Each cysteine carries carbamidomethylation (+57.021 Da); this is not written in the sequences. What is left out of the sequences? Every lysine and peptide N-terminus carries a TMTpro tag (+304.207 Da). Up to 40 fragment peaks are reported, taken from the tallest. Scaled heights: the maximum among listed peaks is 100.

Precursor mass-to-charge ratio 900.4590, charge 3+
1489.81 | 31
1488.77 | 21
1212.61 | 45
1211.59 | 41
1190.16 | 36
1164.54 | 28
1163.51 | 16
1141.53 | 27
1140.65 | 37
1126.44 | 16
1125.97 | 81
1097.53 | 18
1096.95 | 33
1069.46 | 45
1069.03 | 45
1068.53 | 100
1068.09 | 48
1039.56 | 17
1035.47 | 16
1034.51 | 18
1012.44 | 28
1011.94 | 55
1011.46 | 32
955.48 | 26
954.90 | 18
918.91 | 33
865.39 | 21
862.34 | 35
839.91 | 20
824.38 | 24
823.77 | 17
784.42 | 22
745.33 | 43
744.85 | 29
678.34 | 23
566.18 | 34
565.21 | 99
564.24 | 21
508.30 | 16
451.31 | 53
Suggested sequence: TSYQLGGEAPDIEGDALIGWFR
Confidence: near certain
Mods: only the fixed ones; Formula: C116[13C]7H184N28[15N]2O38; Theoretical neutral mass: 2698.3563 Da; Bonds covered: 10 of 21; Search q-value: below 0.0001; From protein: Mycothiol-dependent maleylpyruvate isomerase metal-binding domain-containing protein (KY5_0860, A0A291Q2Y7); Location: 64-85
Annotation: y3 = 508.30, y4 = 565.21, y5 = 678.34, y7 = 862.34, y9 = 1034.51, y10 = 1163.51, y13 = 1488.77, y13++ = 745.33, b4 = 784.42, b8 = 1140.65, b9 = 1211.59, b16++ = 954.90, b17++ = 1011.94, b18++ = 1068.53, b19++ = 1096.95, b13-H2O++ = 824.38, y4 isotope = 566.18, b8 isotope = 1141.53

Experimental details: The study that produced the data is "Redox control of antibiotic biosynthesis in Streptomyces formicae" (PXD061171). The specimen is from Streptomyces formicae. Sample details: material: whole-cell biomass; medium: SFM agar; time: 5 days growth. Proteolysis: trypsin. Acquisition: CID on Orbitrap Eclipse. Fragment m/z values are accurate only to about 0.5.